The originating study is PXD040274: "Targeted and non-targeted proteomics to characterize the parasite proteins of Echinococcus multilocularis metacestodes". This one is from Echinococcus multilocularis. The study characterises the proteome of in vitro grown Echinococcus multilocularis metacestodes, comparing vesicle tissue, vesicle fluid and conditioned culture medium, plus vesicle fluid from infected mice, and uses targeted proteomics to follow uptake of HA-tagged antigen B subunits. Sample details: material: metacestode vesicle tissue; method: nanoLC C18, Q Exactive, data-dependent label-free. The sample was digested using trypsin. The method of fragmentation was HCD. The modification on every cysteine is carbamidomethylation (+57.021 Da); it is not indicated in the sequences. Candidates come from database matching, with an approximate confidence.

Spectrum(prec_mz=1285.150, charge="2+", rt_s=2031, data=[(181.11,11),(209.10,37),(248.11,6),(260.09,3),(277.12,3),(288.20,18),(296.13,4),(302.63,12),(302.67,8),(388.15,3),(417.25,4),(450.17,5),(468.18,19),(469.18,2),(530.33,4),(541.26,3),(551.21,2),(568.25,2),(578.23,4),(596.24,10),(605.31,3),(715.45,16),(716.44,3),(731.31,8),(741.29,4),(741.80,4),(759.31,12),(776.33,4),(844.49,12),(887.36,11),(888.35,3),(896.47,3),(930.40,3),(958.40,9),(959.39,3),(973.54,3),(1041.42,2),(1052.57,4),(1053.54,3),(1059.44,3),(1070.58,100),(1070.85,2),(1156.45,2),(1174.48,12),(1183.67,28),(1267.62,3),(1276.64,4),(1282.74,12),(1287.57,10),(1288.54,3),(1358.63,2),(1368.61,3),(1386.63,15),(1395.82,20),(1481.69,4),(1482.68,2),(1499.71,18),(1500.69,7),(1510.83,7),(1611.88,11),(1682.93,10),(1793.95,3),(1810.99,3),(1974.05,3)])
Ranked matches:
1) HASGDQYQATDLVIPEEGKLELR [0.99]
Calculated monoisotopic mass: 2568.2820 Da; Cleavages seen: 18 of 22; Order taken from the database: H1-A2, G4-D5, G18-K19, L22-R23
Labelled peaks:
288.20,y2
417.25,y3
530.33,y4
715.45,y6
844.49,y7
973.54,y8
1070.58,y9
1183.67,y10
1282.74,y11
1395.82,y12
1510.83,y13
1611.88,y14
1682.93,y15
1810.99,y16
1974.05,y17
209.10,b2
296.13,b3
468.18,b5
596.24,b6
759.31,b7
887.36,b8
958.40,b9
1059.44,b10
1174.48,b11
1287.57,b12
1386.63,b13
1499.71,b14
1052.57,y9-H2O
1793.95,y16-NH3
450.17,b5-H2O
578.23,b6-H2O
741.29,b7-H2O
1368.61,b13-H2O
1481.69,b14-H2O
1482.68,b14-NH3
181.11,a2
568.25,a6
731.31,a7
1358.63,a13
1276.64,prec-NH3++
260.09,internal-SGD
388.15,internal-SGDQ
541.26,internal-PEEGK